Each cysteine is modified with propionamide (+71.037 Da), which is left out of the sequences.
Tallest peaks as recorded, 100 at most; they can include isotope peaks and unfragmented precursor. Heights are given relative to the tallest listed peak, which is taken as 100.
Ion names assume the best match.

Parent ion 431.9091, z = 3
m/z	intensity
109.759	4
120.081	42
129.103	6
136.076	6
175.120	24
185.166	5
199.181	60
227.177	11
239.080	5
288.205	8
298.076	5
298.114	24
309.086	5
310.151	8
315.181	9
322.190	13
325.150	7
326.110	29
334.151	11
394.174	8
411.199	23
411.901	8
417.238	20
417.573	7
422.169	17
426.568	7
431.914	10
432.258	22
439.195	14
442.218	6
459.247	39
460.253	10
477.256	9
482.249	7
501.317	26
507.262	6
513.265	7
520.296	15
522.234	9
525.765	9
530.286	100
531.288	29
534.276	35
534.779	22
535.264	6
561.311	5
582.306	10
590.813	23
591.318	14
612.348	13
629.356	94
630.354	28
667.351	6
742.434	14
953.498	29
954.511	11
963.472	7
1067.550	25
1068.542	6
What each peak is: imm(F) 120.081, y(1) 175.120, a(2) 199.181, b(2) 227.177, y(5)^2 315.181, y(2) 322.190, internal-LND[Dehydrated] 325.150, internal-ND[Dehydrated]GG 326.110, y(3)-NH3 442.218, y(3) 459.247, y(3) M+1 460.253, y(9)^2 477.256, y(4)-NH3 513.265, y(10)-NH3^2 525.765, y(4) 530.286, y(4) M+1 531.288, y(10)^2 534.276, y(10)^2 M+1 534.779, y(11)-NH3^2 582.306, y(11)^2 590.813, y(11)^2 M+1 591.318, y(5) 629.356, y(5) M+1 630.354, y(6) 742.434, y(9) 953.498, y(10) 1067.550
Assignment: ILND[Dehydrated]GGLVAHFR [0.85]
PTMs: dehydration on D4 | Intensity explained: 67% | Backbone bonds with an ion: 9 of 11 | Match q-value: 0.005 | Source protein: 3-isopropylmalate dehydratase small subunit (leuD, A0A1M6IT39) | Location: 147-158 | Measured neutral mass: 1292.705 Da | Order not fixed by the main ion series: D4-G6

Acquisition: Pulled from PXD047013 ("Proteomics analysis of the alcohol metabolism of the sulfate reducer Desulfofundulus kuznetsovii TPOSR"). The sample under study is from Desulfofundulus sp. TPOSR. Experimental condition: strain: TPOSR (DSM 110707); genome: GCF_011393055.1; material: cells; treatment: lactate (20 mM) as electron donor; time: mid-exponential phase. The digest was prepared with trypsin. The fragmentation method was HCD, and the measurements were made on Orbitrap Exploris 480.